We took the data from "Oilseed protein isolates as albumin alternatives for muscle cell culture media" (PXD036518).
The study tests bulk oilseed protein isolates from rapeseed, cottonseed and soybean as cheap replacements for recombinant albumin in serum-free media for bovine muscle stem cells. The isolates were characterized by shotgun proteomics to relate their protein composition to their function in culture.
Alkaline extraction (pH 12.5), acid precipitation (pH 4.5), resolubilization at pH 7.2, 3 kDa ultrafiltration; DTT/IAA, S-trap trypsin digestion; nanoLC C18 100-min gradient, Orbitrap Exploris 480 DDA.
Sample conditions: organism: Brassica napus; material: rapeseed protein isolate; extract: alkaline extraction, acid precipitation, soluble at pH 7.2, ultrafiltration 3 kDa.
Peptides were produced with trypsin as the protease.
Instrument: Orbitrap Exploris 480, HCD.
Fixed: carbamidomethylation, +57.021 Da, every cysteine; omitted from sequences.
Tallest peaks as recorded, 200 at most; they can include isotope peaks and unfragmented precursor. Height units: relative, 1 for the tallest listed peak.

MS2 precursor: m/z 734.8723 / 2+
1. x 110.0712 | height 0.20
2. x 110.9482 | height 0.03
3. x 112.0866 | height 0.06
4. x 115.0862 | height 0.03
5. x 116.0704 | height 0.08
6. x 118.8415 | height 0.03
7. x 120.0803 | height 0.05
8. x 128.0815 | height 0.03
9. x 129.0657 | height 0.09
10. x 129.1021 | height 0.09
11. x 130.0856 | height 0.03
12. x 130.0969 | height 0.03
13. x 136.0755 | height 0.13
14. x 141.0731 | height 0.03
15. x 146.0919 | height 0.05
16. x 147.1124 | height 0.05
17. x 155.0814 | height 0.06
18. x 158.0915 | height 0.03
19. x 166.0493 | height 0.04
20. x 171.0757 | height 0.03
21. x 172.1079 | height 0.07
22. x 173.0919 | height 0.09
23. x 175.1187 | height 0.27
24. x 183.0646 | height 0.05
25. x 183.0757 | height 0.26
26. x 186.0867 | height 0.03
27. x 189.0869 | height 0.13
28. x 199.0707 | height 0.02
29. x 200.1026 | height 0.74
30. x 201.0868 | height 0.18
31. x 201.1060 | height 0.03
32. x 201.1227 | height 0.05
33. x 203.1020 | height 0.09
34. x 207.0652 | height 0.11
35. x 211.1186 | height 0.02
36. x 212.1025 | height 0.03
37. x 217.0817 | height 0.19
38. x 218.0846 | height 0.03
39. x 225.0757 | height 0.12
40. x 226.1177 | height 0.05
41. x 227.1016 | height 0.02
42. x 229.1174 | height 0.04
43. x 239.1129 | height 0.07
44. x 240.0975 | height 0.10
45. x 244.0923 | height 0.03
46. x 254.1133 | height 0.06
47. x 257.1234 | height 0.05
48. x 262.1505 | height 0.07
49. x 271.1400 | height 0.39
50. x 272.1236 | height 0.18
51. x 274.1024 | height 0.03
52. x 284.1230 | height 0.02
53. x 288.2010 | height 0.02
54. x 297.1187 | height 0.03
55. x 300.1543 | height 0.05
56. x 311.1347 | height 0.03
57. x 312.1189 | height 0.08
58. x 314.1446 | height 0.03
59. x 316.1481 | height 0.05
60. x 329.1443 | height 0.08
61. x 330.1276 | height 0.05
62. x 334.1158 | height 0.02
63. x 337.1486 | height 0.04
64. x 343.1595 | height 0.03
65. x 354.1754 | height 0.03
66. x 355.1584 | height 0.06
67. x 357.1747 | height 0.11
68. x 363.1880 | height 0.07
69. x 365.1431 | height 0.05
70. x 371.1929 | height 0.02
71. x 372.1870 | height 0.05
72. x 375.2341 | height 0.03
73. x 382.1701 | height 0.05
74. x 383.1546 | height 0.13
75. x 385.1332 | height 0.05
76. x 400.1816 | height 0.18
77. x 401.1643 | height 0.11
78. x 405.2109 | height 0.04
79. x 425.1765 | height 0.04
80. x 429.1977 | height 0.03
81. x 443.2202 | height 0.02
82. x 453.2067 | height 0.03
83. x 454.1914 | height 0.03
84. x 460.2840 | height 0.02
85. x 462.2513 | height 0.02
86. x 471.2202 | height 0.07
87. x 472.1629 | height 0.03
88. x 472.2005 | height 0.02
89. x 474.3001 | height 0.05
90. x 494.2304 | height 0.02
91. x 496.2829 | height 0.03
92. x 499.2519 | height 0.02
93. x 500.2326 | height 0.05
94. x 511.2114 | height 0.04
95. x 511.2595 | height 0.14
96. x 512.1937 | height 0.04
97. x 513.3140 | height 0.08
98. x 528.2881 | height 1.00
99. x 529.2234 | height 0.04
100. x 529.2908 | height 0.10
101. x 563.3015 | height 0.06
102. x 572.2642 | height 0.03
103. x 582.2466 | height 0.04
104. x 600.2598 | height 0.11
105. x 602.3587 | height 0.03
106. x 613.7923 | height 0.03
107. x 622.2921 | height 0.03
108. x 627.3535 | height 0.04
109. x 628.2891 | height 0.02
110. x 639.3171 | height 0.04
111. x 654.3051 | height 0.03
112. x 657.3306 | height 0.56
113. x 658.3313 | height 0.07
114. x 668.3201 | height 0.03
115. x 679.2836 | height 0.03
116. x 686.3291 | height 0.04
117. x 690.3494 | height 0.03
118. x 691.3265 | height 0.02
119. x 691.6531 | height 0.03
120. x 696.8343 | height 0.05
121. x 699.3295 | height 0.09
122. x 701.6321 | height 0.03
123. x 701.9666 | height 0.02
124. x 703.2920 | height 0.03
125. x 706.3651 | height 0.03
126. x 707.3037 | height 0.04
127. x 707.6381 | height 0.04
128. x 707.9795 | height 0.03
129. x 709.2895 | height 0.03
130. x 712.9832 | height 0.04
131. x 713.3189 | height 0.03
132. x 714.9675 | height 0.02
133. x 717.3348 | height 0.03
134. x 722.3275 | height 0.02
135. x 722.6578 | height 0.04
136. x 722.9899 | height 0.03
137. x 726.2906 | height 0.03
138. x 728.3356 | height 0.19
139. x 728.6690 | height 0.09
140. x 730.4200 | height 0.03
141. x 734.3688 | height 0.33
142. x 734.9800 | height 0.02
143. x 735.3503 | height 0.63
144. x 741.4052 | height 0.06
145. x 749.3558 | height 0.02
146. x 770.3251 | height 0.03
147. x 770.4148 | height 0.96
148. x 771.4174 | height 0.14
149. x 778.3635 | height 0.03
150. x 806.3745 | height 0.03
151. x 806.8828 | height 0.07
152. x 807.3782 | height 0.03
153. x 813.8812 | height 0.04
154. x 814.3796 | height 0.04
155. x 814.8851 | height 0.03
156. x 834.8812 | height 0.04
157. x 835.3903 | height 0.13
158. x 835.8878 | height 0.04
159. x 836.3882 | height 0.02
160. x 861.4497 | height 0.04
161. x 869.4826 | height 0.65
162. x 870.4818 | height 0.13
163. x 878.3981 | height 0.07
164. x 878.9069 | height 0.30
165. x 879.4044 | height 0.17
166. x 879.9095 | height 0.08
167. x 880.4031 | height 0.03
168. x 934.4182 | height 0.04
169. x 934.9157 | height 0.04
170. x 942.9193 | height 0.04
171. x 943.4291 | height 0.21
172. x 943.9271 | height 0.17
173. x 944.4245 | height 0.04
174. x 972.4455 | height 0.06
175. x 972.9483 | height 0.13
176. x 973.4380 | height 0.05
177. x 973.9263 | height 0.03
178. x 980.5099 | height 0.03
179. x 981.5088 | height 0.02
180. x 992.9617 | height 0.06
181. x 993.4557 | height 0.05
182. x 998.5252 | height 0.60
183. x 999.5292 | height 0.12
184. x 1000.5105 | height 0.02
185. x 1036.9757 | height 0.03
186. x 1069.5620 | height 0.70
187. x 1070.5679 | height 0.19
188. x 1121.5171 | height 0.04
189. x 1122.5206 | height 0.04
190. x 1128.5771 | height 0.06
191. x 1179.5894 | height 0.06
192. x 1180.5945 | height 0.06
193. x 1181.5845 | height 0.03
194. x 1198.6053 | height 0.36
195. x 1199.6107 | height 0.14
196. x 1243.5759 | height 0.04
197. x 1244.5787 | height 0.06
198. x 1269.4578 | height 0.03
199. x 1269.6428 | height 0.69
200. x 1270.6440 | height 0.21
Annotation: 175.1187 -> y1, 528.2881 -> y4, 657.3306 -> y5, 770.4148 -> y6, 869.4826 -> y7, 998.5252 -> y8, 1069.5620 -> y9, 1198.6053 -> y10, 1269.6428 -> y11, 200.1026 -> b2, 271.1400 -> b3, 400.1816 -> b4, 471.2202 -> b5, 600.2598 -> b6, 699.3295 -> b7, 158.0915 -> y1-NH3, 511.2595 -> y4-NH3, 639.3171 -> y5-H2O, 980.5099 -> y8-H2O, 690.3494 -> y12-H2O^2, 183.0757 -> b2-NH3, 254.1133 -> b3-NH3, 382.1701 -> b4-H2O, 383.1546 -> b4-NH3, 453.2067 -> b5-H2O, 454.1914 -> b5-NH3, 582.2466 -> b6-H2O, 172.1079 -> a2, 372.1870 -> a4, 572.2642 -> a6, 173.0919 -> int AE-CO, 201.0868 -> int AE, 201.1227 -> int EV-CO, 226.1177 -> int PQ, 227.1016 -> int EP, 229.1174 -> int EV, 257.1234 -> int QQ, 272.1236 -> int AEA, 300.1543 -> int AEV, 311.1347 -> int QAE-H2O, 312.1189 -> int EAE-H2O, 329.1443 -> int QAE, 330.1276 -> int EAE, 337.1486 -> int EPQ-H2O, 354.1754 -> int PQQ, 355.1584 -> int EPQ, 401.1643 -> int AEAE, 429.1977 -> int EAEV, 112.0866 -> immonium R-NH3, 201.1060 -> b2+i, 529.2908 -> y4+i, 658.3313 -> y5+i, 771.4174 -> y6+i, 870.4818 -> y7+i, 981.5088 -> y8-H2O+i, 999.5292 -> y8+i, 1070.5679 -> y9+i, 1199.6107 -> y10+i, 1270.6440 -> y11+i
Putative peptide: AQAEAEVIEPQQR
Estimated probability: 99%
Close rivals: none in contention
Explained intensity: 57%
Cleavages seen: 9 of 12
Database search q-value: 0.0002
Species: Brassica napus
Measured neutral mass: 1467.730 Da
Order taken from the database: A1-Q2, P10-Q12